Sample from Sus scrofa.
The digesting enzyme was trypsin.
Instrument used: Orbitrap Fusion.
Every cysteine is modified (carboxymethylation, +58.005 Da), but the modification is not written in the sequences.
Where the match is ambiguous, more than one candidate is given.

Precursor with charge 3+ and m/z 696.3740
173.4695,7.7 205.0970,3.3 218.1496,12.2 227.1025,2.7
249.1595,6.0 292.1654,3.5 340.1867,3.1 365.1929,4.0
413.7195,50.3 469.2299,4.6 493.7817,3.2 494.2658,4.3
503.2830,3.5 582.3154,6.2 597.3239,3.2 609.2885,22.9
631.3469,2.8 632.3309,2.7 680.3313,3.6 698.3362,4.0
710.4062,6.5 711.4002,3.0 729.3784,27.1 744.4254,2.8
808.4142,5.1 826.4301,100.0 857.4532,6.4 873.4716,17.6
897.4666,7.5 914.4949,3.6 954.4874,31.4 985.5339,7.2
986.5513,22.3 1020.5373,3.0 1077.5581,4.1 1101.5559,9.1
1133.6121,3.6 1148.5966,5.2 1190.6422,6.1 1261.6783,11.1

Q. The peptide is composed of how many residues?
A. 19 residues.

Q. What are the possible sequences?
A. IYKPELELFGAPPEAVDAK
Certainty: near certain, 99%

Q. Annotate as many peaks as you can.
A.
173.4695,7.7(?) 205.0970,3.3(internal-FG) 218.1496,12.2(y2) 227.1025,2.7(internal-PE)
249.1595,6.0(a2) 292.1654,3.5(internal-YK) 340.1867,3.1(internal-PEL) 365.1929,4.0(y7²⁺)
413.7195,50.3(y8²⁺) 469.2299,4.6(y10-NH3²⁺) 493.7817,3.2(b8²⁺) 494.2658,4.3(?)
503.2830,3.5(y5) 582.3154,6.2(internal-PELEL) 597.3239,3.2(?) 609.2885,22.9(internal-PPEAVD)
631.3469,2.8(b5) 632.3309,2.7(y6) 680.3313,3.6(?) 698.3362,4.0(?)
710.4062,6.5(?) 711.4002,3.0(?) 729.3784,27.1(y7) 744.4254,2.8(b6)
808.4142,5.1(y8-H2O) 826.4301,100.0(y8) 857.4532,6.4(?) 873.4716,17.6(b7)
897.4666,7.5(y9) 914.4949,3.6(?) 954.4874,31.4(y10) 985.5339,7.2(?)
986.5513,22.3(b8) 1020.5373,3.0(?) 1077.5581,4.1(?) 1101.5559,9.1(y11)
1133.6121,3.6(b9) 1148.5966,5.2(?) 1190.6422,6.1(b10) 1261.6783,11.1(b11)

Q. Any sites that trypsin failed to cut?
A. None were missed.

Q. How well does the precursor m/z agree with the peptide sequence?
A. Taking 696.3735 as the calculated m/z, the error equals +0.7 ppm.

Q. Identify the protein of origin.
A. Secretoglobin family 1D member 1 (SCGB1D1, A0A8D1PRN8), residues 41 to 59; the same sequence is also encoded elsewhere (other genes: 5).